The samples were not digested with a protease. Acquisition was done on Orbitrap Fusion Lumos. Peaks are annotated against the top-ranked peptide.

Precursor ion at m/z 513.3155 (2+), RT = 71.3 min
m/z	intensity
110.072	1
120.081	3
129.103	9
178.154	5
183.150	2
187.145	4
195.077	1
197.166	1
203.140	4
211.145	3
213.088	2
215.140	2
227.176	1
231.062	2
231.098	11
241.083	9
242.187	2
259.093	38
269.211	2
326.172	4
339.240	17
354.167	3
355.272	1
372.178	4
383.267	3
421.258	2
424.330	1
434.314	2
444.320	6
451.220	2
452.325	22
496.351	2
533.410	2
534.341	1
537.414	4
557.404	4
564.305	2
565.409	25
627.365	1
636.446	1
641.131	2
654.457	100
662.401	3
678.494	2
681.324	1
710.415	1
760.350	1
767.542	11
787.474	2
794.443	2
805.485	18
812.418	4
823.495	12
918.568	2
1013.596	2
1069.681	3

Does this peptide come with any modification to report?
The answer is no.

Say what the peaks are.
654.457 → y6
259.093 → b2
565.409 → int PLKIL
452.325 → int IPLK
805.485 → b7-H2O
339.240 → int PLK
823.495 → b7
231.098 → a2
767.542 → y7
241.083 → b2-H2O
444.320 → y4
203.140 → y2
372.178 → b3
557.404 → y5
211.145 → int IP
354.167 → b3-H2O
183.150 → int IP-CO
918.568 → b8-H2O
451.220 → b4-H2O
564.305 → b5-H2O
242.187 → int LK
227.176 → int IL
355.272 → int LKI
710.415 → b6

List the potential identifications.
1) EEIPLKILA, almost certain

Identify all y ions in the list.
y2, y4, y5, y6 and y7.

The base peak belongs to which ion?
Ion y6 is the peak at m/z 654.457: the last 6 residues (PLKILA), charge 1+.

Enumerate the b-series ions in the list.
b2, b3, b6 and b7.

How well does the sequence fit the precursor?
The error is -0.4 ppm relative to the theoretical m/z of 513.3157.